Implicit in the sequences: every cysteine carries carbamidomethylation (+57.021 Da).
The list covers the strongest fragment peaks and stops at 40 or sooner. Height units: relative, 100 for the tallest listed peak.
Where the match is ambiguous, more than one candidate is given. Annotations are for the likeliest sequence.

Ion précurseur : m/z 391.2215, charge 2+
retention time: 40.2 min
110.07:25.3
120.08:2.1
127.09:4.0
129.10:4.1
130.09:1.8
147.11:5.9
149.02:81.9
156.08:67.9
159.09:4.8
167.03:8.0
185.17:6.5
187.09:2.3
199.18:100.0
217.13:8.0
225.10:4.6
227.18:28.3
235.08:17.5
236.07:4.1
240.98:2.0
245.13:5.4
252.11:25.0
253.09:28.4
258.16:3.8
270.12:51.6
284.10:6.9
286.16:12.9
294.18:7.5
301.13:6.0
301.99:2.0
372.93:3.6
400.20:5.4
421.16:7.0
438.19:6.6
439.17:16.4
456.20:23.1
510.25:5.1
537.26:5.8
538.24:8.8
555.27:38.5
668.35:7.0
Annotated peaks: imm. H at 110.07, y1 at 156.08, imm. W at 159.09, a2 at 199.18, b2 at 227.18, y2-H2O at 252.11, y2-NH3 at 253.09, internal VW-CO at 258.16, y2 at 270.12, internal VW at 286.16, internal WN at 301.13, internal VWN at 400.20, y3-H2O at 438.19, y3-NH3 at 439.17, y3 at 456.20, y4-H2O at 537.26, y4-NH3 at 538.24, y4 at 555.27, y5 at 668.35
Call: LLVWNH
Probability correct: 99%
Molecular formula: C38H56N10O8
Calculated mass: 780.4283 Da
Explained intensity: 71%
Protein match: Fizzy-related protein homolog (FZR1, Q9UM11)
Organism: Homo sapiens
Measured neutral mass: 780.428 Da
Order not fixed by the main ion series: none

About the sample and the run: Organism: Homo sapiens. Note that fragmentation was by HCD.